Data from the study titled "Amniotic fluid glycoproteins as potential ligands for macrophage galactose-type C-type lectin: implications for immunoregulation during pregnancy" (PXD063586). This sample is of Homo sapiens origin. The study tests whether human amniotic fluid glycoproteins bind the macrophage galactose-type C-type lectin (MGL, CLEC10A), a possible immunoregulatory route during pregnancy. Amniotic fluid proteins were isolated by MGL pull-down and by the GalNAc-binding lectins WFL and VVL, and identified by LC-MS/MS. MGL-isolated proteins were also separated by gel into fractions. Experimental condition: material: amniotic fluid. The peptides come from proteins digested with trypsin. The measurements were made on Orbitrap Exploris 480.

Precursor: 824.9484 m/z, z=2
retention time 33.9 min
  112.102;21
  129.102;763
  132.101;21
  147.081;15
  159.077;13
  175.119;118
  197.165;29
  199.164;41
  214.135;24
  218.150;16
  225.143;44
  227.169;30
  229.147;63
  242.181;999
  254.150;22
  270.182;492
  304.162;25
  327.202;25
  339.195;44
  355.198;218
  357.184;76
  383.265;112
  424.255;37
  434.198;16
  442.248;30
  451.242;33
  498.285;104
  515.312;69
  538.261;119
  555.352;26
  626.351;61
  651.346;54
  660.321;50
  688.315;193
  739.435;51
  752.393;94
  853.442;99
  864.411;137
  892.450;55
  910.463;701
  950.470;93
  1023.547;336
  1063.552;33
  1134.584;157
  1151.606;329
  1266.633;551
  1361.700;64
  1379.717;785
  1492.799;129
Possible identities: {"(cam)-VLLDQLGTTISFER": 0.80}
Identified fragments:
129.102: a1
159.077: int GT
175.119: y1
270.182: b2
304.162: y2
383.265: b3
538.261: y4
626.351: b5
651.346: y5
739.435: b6
752.393: y6
853.442: y7
892.450: y8-H2O
910.463: y8
1023.547: y9
1134.584: y10-NH3
1151.606: y10
1266.633: y11
1361.700: y12-H2O
1379.717: y12
1492.799: y13